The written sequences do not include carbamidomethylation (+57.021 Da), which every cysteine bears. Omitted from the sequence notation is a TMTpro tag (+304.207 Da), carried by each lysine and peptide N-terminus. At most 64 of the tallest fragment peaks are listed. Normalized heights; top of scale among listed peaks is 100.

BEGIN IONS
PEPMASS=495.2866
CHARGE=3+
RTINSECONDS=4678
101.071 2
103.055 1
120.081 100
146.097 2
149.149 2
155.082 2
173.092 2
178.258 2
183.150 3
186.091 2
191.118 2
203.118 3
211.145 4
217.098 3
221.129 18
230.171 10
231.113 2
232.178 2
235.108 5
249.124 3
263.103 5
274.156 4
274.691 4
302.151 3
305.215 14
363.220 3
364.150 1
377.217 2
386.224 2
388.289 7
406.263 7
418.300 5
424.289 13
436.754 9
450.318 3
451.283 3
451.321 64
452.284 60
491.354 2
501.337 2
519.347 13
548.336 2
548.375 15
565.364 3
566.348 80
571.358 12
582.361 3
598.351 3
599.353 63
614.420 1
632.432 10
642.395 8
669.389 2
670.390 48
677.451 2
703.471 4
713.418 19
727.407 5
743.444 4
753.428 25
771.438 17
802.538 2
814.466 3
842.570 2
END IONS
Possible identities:
- FFATFDK [99%]
Formula: C60[13C]14H108N10[15N]4O17; Error: +0.8 ppm; Intensity explained: 78%; Source protein: Calsequestrin-2 (Casq2, O09161); Species: Mus musculus; Residues the ladder does not order: none
Annotation:
| m/z | ion |
|---|---|
| 120.081 | immonium F |
| 155.082 | internal-AT-H2O |
| 173.092 | internal-AT |
| 221.129 | internal-TF-CO |
| 231.113 | internal-TF-H2O |
| 235.108 | internal-FD-CO |
| 249.124 | internal-TF |
| 263.103 | internal-FD |
| 305.215 | whole tag |
| 364.150 | internal-TFD |
| 424.289 | a1 |
| 451.321 | y1 |
| 452.284 | b1 |
| 548.336 | y2-H2O |
| 566.348 | y2 |
| 571.358 | a2 |
| 599.353 | b2 |
| 642.395 | a3 |
| 670.390 | b3 |
| 713.418 | y3 |
| 743.444 | a4 |
| 753.428 | b4-H2O |
| 771.438 | b4 |
| 814.466 | y4 |

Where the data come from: Organism(s): Mus musculus. Proteolytic enzyme: trypsin. Acquired on Orbitrap Fusion Lumos with HCD.